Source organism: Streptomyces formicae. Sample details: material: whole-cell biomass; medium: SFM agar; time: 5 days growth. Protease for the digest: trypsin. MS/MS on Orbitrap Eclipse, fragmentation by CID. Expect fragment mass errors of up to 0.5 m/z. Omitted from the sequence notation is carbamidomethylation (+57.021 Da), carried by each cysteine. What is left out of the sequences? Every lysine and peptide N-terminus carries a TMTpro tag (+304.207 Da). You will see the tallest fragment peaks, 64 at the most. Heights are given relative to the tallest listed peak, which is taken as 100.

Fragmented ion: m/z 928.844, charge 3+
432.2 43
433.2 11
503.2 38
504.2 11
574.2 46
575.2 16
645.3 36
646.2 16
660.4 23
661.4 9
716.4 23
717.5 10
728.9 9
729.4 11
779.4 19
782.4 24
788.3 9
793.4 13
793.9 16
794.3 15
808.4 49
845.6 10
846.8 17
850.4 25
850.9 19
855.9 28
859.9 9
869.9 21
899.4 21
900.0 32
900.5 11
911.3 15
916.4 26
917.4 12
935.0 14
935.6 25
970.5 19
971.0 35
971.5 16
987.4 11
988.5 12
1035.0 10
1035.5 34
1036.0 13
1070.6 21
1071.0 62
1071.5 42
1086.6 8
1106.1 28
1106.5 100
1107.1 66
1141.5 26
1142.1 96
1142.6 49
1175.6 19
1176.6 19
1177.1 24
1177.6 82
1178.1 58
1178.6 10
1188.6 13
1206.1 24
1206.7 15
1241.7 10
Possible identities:
#1 ELLPVM[Oxidation]ATPAIEIVAAEAAAAGAER (99%)
Molecular formula: C116[13C]7H207N29[15N]2O39S
Monoisotopic mass: 2783.5064 Da
Backbone bonds with an ion: 15 of 24
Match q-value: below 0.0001
Protein match: UTP--glucose-1-phosphate uridylyltransferase (KY5_0696c, A0A291Q2M0)
Protein positions: 31-55
Species: Streptomyces formicae
Neutral mass: 2783.510 Da
Fragment ions:
432.2 → y4
433.2 → y4 isotope
503.2 → y5
504.2 → y5 isotope
574.2 → y6
575.2 → y6 isotope
645.3 → y7
646.2 → y7 isotope
660.4 → b3
661.4 → b3 isotope
716.4 → y8
717.5 → y8 isotope
793.4 → b12 2+
850.4 → b13 2+
855.9 → y18 2+
900.0 → b14 2+
916.4 → y10
917.4 → y10 isotope
935.0 → b15 2+
971.0 → b16 2+
987.4 → y11
1035.5 → b17 2+
1071.0 → b18 2+
1086.6 → y12
1106.5 → b19 2+
1142.1 → b20 2+
1175.6 → b8
1177.6 → b21 2+
1206.1 → b22 2+
1241.7 → b23 2+